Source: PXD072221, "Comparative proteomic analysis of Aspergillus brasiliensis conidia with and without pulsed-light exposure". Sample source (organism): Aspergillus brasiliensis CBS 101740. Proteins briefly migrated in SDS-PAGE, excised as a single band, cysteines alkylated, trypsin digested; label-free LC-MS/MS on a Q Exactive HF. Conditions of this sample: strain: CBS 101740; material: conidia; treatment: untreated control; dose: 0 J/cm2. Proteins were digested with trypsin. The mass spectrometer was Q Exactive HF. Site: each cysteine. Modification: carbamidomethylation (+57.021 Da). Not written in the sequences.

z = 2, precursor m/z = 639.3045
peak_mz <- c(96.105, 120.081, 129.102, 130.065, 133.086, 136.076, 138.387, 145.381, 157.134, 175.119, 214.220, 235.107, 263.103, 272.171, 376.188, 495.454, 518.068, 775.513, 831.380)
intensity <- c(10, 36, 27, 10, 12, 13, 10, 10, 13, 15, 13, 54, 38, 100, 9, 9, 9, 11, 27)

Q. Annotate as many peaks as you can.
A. {"y1": 175.12, "y2": 272.17, "y7": 831.38, "b2": 263.10, "b3": 376.19, "a2": 235.11, "immonium F": 120.08}

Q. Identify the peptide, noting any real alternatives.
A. DFLASLDEDPR - very strong

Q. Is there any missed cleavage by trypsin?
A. No.

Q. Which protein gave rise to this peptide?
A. VWFA domain-containing protein (ASPBRDRAFT_178676, A0A1L9UGZ4), residues 337 to 347.